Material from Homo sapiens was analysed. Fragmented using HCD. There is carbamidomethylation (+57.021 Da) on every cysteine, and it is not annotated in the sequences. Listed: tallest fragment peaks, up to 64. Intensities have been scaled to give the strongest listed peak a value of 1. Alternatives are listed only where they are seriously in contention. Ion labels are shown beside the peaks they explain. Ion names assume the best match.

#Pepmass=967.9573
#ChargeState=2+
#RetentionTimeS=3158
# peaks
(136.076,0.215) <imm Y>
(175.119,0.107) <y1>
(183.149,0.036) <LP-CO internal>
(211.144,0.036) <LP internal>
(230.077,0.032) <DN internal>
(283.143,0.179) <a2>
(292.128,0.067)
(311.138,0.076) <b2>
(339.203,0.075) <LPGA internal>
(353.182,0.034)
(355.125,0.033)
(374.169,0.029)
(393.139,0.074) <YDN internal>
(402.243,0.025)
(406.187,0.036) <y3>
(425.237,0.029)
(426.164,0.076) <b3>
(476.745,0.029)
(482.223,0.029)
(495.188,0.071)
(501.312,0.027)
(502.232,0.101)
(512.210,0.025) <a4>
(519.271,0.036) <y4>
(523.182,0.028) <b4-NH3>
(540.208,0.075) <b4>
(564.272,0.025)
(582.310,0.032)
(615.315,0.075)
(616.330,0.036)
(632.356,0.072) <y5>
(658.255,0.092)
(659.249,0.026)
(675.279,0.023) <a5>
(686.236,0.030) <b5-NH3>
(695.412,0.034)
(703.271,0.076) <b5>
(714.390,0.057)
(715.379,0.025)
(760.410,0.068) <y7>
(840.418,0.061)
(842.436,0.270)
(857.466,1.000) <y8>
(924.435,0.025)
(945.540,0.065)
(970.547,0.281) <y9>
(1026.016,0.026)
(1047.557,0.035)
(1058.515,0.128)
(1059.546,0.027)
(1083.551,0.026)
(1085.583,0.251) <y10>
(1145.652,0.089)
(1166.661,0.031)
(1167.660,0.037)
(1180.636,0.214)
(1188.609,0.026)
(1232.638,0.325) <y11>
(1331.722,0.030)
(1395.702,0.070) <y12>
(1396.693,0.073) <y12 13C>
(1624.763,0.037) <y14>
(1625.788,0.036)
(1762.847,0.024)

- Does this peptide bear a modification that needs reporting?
  None.

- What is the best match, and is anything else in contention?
  FYDNYFDLPGALLCAR
ID confidence: high